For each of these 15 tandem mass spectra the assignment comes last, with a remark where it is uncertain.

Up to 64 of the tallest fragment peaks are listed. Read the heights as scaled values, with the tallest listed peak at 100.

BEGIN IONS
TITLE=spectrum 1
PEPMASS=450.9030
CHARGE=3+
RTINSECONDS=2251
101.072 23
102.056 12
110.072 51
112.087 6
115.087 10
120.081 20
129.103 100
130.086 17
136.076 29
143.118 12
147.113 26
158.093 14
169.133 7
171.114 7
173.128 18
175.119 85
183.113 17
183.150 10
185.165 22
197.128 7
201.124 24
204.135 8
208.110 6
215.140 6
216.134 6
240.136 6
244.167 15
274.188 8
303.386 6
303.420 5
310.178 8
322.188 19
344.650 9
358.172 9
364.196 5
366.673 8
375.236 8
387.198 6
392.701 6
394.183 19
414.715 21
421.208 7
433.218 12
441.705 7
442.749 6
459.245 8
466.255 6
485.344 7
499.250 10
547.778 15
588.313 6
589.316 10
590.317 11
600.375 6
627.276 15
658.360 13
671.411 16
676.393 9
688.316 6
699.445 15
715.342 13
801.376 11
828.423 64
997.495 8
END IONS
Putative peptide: KQPPVSESHWR
Certainty: leaning
Precursor neutral mass: 1349.687 Da
Peak assignments: 175.119 [y1] | 801.376 [y6] | 997.495 [y8] | 499.250 [y8^2] | 547.778 [y9^2] | 158.093 [y1-NH3] | 240.136 [b2-NH3] | 120.081 [b2-H2O^2] | 101.072 [imm(Q)] | 102.056 [imm(E)] | 110.072 [imm(H)] | 112.087 [imm(R-NH3)]

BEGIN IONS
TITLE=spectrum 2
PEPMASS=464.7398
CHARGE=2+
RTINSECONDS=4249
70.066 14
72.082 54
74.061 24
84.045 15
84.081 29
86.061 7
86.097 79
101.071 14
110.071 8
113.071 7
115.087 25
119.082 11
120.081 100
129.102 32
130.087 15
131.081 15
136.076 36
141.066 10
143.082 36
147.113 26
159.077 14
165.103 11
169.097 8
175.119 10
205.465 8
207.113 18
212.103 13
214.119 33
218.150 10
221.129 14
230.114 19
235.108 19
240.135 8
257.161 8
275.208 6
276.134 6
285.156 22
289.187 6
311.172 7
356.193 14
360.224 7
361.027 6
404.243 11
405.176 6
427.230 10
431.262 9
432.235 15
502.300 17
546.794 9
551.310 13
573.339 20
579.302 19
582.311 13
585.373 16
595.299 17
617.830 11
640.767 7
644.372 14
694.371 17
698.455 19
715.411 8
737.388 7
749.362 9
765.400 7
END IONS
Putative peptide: not identified
Precursor neutral mass: 927.465 Da

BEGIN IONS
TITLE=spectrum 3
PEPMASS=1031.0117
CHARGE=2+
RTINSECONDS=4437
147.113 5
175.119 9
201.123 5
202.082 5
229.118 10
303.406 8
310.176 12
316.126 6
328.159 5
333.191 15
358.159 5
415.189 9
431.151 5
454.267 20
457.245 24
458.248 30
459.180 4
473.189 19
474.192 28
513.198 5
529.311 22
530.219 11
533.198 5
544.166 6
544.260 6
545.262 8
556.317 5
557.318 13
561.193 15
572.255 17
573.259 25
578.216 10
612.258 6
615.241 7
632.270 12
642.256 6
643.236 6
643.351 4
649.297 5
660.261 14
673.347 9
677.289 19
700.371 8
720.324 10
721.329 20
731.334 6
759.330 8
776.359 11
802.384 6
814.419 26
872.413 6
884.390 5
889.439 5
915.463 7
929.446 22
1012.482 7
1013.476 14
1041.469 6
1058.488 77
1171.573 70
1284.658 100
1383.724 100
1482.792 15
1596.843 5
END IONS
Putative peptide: unassigned
Precursor neutral mass: 2060.009 Da

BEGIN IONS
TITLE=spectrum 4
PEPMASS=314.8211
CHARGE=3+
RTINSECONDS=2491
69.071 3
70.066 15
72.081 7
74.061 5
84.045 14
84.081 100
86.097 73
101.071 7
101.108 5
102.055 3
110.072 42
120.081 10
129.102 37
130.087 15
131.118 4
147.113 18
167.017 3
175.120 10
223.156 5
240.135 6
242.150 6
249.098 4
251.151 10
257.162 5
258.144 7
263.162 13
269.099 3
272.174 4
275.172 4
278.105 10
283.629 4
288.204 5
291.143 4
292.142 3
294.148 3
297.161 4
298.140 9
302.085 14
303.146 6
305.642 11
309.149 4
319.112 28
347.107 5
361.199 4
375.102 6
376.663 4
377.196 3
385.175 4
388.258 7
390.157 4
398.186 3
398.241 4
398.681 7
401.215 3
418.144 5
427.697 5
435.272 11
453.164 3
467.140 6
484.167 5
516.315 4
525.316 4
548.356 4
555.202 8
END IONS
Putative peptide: no reliable match
Precursor neutral mass: 941.441 Da

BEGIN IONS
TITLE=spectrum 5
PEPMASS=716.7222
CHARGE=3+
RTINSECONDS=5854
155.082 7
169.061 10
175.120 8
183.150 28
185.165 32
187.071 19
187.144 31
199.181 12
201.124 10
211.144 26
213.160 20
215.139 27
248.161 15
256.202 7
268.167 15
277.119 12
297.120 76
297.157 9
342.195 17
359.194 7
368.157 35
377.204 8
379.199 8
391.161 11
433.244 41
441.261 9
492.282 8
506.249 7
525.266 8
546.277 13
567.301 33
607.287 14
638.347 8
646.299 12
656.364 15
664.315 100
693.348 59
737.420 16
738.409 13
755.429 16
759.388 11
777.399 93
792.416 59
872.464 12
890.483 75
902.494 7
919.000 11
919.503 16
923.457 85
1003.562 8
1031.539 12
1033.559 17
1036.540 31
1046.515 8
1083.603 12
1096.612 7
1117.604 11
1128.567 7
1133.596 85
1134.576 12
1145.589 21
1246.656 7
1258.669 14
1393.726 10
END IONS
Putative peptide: unidentified
Precursor neutral mass: 2147.145 Da

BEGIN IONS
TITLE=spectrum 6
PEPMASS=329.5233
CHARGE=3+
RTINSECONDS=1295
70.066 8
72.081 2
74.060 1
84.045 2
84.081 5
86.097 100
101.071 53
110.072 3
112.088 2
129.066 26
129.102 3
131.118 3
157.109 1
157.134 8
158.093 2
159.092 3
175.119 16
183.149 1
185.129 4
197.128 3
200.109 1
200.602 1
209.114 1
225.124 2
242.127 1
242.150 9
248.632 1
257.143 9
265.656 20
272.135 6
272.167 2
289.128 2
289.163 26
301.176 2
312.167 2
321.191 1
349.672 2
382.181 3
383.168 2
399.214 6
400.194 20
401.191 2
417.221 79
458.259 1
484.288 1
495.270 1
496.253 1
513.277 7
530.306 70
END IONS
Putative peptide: QVVELQNR with an M+1 precursor
Certainty: tentative
Precursor neutral mass: 985.548 Da (M+1 peak)
Peak assignments: 175.119 [y1] | 289.163 [y2] | 417.221 [y3] | 209.114 [y3^2] | 530.306 [y4] | 265.656 [y4^2] | 157.109 [y1-H2O] | 158.093 [y1-NH3] | 272.135 [y2-NH3] | 400.194 [y3-NH3] | 200.602 [y3-NH3^2] | 513.277 [y4-NH3] | 257.143 [y4-NH3^2] | 101.071 [a1] | 242.150 [internal-LQ] | 72.081 [imm(V)] | 84.045 [imm(E-H2O)] | 86.097 [imm(L/I)] | 112.088 [imm(R-NH3)]

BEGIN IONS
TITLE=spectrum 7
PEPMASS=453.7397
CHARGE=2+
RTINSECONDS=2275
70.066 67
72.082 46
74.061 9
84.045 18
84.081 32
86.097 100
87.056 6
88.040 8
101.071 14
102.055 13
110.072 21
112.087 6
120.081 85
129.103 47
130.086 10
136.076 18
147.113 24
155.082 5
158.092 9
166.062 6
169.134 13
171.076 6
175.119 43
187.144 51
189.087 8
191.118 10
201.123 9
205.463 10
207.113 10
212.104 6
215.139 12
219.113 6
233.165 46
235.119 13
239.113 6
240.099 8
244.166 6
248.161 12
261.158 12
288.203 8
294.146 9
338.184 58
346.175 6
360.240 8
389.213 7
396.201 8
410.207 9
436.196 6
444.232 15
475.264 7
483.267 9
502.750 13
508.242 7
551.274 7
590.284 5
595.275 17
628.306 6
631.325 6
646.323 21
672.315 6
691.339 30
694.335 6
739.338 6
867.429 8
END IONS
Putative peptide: FLEQQNK
Certainty: doubtful
Precursor neutral mass: 905.465 Da
Peak assignments: 147.113 [y1] | 389.213 [y3] | 261.158 [b2] | 646.323 [b5] | 129.103 [y1-H2O] | 130.086 [y1-NH3] | 628.306 [b5-H2O] | 233.165 [a2] | 84.045 [imm(E-H2O)] | 84.081 [imm(K-NH3)] | 86.097 [imm(L/I)] | 87.056 [imm(N)] | 101.071 [imm(Q)] | 102.055 [imm(E)] | 120.081 [imm(F)]

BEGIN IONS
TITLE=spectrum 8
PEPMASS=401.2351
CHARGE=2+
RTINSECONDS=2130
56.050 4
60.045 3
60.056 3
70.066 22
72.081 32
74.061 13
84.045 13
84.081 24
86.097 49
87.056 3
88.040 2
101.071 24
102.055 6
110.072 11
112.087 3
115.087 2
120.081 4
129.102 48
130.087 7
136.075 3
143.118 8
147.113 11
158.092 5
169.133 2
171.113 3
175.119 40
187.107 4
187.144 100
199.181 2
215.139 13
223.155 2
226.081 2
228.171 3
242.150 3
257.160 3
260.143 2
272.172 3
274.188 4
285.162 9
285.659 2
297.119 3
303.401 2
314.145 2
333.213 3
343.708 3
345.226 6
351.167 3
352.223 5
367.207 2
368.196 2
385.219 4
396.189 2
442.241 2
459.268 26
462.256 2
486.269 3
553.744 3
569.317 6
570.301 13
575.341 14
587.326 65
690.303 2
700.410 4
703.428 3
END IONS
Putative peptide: TLQNAVR
Certainty: confident
Theoretical neutral mass: 800.4505 Da | Backbone bonds with an ion: 6 of 6 | Precursor neutral mass: 800.456 Da
Peak assignments: 175.119 [y1] | 274.188 [y2] | 345.226 [y3] | 459.268 [y4] | 587.326 [y5] | 700.410 [y6] | 215.139 [b2] | 158.092 [y1-NH3] | 257.160 [y2-NH3] | 442.241 [y4-NH3] | 570.301 [y5-NH3] | 74.061 [a1] | 187.144 [a2] | 143.118 [internal-AV-CO] | 171.113 [internal-AV] | 242.150 [internal-LQ] | 314.145 [internal-QNA] | 72.081 [imm(V)] | 84.045 [imm(Q-NH3)] | 86.097 [imm(L/I)] | 87.056 [imm(N)] | 101.071 [imm(Q)] | 112.087 [imm(R-NH3)]

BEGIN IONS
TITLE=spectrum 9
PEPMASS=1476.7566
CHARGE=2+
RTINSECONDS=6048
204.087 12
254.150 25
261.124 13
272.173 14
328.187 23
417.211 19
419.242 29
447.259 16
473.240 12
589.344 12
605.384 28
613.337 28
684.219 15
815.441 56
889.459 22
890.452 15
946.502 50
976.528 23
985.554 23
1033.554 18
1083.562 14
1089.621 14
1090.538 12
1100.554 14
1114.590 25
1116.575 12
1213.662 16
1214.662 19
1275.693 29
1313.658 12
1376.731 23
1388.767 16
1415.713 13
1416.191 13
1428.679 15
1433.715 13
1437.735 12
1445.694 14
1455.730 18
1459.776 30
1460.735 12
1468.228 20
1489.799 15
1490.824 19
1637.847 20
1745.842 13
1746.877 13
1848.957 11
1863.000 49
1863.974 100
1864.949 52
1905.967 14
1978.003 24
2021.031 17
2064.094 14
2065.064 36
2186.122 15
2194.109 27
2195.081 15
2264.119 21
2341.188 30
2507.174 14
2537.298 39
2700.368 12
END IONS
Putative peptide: no reliable match
Precursor neutral mass: 2951.499 Da

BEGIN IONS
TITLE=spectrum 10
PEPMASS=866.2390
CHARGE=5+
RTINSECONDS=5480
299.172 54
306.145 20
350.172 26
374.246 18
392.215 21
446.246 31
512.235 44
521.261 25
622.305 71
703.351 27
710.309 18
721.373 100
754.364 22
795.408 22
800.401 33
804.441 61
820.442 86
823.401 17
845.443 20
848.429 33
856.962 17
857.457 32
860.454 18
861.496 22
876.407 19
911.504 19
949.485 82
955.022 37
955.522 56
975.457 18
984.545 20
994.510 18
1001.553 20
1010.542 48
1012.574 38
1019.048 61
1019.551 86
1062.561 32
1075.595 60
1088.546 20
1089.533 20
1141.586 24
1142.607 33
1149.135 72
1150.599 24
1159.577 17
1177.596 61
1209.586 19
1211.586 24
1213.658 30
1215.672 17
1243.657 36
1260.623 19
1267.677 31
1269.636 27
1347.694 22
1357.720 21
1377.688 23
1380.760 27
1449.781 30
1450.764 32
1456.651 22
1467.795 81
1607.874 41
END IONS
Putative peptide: SFAM[+15.9949]SAVITEGVKPTLSELEKFEDQPEGIDLEVVTESTGK
Certainty: fairly confident
Theoretical neutral mass: 4326.1352 Da | Backbone bonds with an ion: 13 of 39 | Precursor neutral mass: 4326.159 Da
Peak assignments: 392.215 [y4] | 521.261 [y5] | 622.305 [y6] | 721.373 [y7] | 820.442 [y8] | 949.485 [y9] | 1062.561 [y10] | 1177.596 [y11] | 1347.694 [y13] | 306.145 [b3] | 823.401 [b8] | 1209.586 [b12] | 1377.688 [b25^2] | 1269.636 [b35^3] | 1159.577 [y11-H2O] | 860.454 [b9-CH4SO] | 795.408 [a8] | 512.235 [internal-PEGID]

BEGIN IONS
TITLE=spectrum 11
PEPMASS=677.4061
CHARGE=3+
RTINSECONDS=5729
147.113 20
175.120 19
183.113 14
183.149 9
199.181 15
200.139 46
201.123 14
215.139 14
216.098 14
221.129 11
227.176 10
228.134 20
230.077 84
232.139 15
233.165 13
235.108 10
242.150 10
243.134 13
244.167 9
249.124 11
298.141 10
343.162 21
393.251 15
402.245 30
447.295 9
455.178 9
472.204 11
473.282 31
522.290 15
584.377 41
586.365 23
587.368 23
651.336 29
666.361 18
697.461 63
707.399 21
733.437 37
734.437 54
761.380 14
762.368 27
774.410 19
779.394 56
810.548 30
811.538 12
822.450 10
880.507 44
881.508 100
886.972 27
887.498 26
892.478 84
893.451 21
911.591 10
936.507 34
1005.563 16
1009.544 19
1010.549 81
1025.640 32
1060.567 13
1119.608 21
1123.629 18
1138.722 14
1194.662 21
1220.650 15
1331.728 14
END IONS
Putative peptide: KQTLILLTNLLQEEFVK
Certainty: confident
Theoretical neutral mass: 2029.1823 Da | Backbone bonds with an ion: 11 of 16 | Precursor neutral mass: 2029.196 Da
Peak assignments: 147.113 [y1] | 393.251 [y3] | 522.290 [y4] | 651.336 [y5] | 779.394 [y6] | 892.478 [y7] | 1005.563 [y8] | 1119.608 [y9] | 1220.650 [y10] | 584.377 [b5] | 697.461 [b6] | 810.548 [b7] | 911.591 [b8] | 1025.640 [b9] | 1138.722 [b10] | 761.380 [y6-H2O] | 762.368 [y6-NH3] | 447.295 [b8-H2O^2]

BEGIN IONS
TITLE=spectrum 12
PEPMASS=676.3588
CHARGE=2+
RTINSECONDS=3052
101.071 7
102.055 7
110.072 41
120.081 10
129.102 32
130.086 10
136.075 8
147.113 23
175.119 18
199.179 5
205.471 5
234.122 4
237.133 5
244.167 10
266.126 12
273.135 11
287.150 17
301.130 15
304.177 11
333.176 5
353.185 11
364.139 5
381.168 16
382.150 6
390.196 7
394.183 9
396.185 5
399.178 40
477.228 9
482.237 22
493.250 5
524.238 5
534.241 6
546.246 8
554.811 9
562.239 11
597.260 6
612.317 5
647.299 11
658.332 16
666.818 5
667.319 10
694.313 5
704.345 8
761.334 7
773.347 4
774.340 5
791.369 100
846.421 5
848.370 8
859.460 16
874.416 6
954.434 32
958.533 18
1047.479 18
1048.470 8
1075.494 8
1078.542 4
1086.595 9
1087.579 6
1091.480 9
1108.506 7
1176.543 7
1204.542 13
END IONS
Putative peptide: AGHQVMVFVHAR
Certainty: fairly confident
Theoretical neutral mass: 1350.6979 Da | Backbone bonds with an ion: 5 of 11 | Precursor neutral mass: 1350.703 Da
Peak assignments: 175.119 [y1] | 859.460 [y7] | 958.533 [y8] | 1086.595 [y9] | 612.317 [y10^2] | 266.126 [b3] | 394.183 [b4] | 493.250 [b5] | 353.185 [b7-H2O^2] | 101.071 [a2] | 110.072 [imm(H)] | 120.081 [imm(F)]

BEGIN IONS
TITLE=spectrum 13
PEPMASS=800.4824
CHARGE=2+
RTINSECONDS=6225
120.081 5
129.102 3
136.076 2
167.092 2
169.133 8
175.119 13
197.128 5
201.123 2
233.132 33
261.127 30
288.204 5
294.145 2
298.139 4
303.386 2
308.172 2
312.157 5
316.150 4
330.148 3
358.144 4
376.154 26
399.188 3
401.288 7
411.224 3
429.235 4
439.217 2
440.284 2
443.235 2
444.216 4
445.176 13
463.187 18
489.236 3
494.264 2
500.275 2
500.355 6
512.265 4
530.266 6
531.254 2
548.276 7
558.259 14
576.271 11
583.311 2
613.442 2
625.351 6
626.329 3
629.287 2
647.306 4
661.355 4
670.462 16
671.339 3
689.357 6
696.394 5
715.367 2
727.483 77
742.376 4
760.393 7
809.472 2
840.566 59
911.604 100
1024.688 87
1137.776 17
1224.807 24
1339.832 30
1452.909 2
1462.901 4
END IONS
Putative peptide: M[+15.9949]LDSLLALGGLVLLR
Certainty: confident
Theoretical neutral mass: 1598.9430 Da | Backbone bonds with an ion: 14 of 14 | Precursor neutral mass: 1598.950 Da
Peak assignments: 175.119 [y1] | 288.204 [y2] | 401.288 [y3] | 500.355 [y4] | 613.442 [y5] | 670.462 [y6] | 727.483 [y7] | 840.566 [y8] | 911.604 [y9] | 1024.688 [y10] | 1137.776 [y11] | 1224.807 [y12] | 1339.832 [y13] | 1452.909 [y14] | 261.127 [b2] | 376.154 [b3] | 463.187 [b4] | 576.271 [b5] | 689.357 [b6] | 760.393 [b7] | 197.128 [b2-CH4SO] | 312.157 [b3-CH4SO] | 358.144 [b3-H2O] | 399.188 [b4-CH4SO] | 445.176 [b4-H2O] | 558.259 [b5-H2O] | 671.339 [b6-H2O] | 696.394 [b7-CH4SO] | 742.376 [b7-H2O] | 233.132 [a2] | 548.276 [a5] | 661.355 [a6] | 201.123 [internal-SL] | 298.139 [internal-LDS-H2O] | 316.150 [internal-LDS] | 429.235 [internal-LDSL]

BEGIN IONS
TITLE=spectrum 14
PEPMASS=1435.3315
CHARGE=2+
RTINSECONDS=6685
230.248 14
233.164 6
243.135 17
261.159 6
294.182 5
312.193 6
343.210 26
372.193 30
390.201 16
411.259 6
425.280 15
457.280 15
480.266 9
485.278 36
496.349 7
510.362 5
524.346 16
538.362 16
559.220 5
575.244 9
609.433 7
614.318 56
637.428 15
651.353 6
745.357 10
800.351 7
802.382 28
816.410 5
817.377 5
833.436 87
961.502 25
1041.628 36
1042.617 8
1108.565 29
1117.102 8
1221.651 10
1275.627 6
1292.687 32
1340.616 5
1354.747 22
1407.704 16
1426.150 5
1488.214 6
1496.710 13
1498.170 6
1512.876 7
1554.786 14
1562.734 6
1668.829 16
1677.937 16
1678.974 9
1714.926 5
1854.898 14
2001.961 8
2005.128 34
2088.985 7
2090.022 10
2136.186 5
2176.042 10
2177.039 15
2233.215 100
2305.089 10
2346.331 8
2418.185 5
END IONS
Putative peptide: VPTLLLPMPTEPLLPTDWPFLPLIR
Certainty: fairly confident
Theoretical neutral mass: 2868.6227 Da | Backbone bonds with an ion: 7 of 24 | Precursor neutral mass: 2868.648 Da
Peak assignments: 1041.628 [y8] | 1354.747 [y11] | 2005.128 [y17] | 2136.186 [y18] | 2233.215 [y19] | 1117.102 [y19^2] | 2346.331 [y20] | 411.259 [b4] | 524.346 [b5] | 637.428 [b6] | 496.349 [a5] | 609.433 [a6] | 294.182 [internal-PTL-H2O] | 312.193 [internal-PTL] | 425.280 [internal-PTLL] | 538.362 [internal-PTLLL]

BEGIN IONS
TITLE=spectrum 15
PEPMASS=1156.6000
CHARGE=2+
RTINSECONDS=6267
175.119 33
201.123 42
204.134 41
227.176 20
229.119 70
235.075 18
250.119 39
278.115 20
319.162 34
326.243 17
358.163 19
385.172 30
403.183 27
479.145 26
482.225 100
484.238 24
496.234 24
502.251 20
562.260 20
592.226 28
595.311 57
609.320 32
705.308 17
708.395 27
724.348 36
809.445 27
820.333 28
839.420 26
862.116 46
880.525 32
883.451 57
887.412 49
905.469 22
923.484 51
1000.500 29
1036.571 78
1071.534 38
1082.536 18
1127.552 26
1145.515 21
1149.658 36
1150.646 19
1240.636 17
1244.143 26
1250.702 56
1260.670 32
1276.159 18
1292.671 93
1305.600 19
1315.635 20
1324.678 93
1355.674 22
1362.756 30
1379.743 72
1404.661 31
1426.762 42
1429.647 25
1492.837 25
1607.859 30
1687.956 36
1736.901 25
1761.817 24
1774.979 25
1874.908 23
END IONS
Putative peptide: VELSM[+15.9949]EDIETILNTLIYDGK
Certainty: fairly confident
Theoretical neutral mass: 2311.1505 Da | Backbone bonds with an ion: 15 of 19 | Precursor neutral mass: 2311.185 Da
Peak assignments: 204.134 [y2] | 319.162 [y3] | 482.225 [y4] | 595.311 [y5] | 708.395 [y6] | 809.445 [y7] | 923.484 [y8] | 1036.571 [y9] | 1149.658 [y10] | 1250.702 [y11] | 1379.743 [y12] | 1492.837 [y13] | 1607.859 [y14] | 1736.901 [y15] | 229.119 [b2] | 705.308 [b6] | 820.333 [b7] | 905.469 [y8-H2O] | 1145.515 [b10-H2O] | 201.123 [a2] | 358.163 [internal-EDI] | 479.145 [internal-SM[+15.9949]ED]

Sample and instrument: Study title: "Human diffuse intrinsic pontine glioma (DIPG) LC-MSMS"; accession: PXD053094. The sample was sourced from Homo sapiens. The sample: material: anti-Flag immunoprecipitate from whole-cell lysate; extract: Flag affinity pull-down, SDS-PAGE gel bands. The protease here was trypsin. Which instrument and fragmentation? Q Exactive HF and HCD.